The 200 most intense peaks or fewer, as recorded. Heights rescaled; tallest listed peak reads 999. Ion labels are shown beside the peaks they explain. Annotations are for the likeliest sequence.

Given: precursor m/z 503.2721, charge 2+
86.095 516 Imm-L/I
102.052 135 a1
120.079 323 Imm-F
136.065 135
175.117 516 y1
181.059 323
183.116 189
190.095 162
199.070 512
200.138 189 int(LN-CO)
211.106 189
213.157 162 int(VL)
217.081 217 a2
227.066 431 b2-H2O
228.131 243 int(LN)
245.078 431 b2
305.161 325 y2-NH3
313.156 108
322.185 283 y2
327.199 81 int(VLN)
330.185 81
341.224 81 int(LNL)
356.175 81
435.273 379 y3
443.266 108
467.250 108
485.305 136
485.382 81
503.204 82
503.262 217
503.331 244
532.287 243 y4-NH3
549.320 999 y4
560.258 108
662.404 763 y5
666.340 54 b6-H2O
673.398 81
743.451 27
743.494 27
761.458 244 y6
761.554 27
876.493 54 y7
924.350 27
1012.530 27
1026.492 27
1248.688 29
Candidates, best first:
  EDVLNLFR (prob. 99%)
Chemical formula: C45H72N12O14 | Share of listed intensity explained: 68% | Bond coverage: 7 of 7 | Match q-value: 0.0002 | Precursor neutral mass: 1004.530 Da

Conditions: Peptides were produced with trypsin as the protease.